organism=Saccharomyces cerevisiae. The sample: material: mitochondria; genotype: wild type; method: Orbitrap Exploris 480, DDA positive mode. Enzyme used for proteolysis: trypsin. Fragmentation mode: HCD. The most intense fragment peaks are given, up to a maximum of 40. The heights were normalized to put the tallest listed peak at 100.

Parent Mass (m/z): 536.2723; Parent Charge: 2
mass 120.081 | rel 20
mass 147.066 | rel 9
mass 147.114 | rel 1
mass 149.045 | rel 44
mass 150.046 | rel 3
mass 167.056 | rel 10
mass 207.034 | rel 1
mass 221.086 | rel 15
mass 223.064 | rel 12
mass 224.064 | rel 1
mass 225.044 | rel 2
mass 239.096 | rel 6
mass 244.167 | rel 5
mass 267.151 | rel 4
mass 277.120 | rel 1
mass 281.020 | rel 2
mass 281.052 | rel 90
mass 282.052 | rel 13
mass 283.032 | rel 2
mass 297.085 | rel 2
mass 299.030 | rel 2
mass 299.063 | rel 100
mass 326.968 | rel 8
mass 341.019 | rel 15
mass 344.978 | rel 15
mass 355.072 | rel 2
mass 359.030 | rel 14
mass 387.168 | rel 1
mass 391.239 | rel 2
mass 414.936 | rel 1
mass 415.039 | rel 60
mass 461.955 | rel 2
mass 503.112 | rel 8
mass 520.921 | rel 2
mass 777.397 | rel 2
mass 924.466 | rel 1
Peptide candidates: {"FFEWAFPK": "fairly high"}
PTMs: none | Theoretical neutral mass: 1070.5226 Da | Matched intensity: 8% | Cleavages seen: 5 of 7 | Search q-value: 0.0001 | Protein: Truncated non-functional calcium-binding mitochondrial carrier SAL1-1 (SAL1, D6W196) | Position in protein: 137-144 | Species: Saccharomyces cerevisiae | Order taken from the database: E3-A5
Interpreted peaks: [(147.114, "y(1)"), (244.167, "y(2)"), (391.239, "y(3)"), (777.397, "y(6)"), (924.466, "y(7)"), (267.151, "a(2)"), (120.081, "imm(F)")]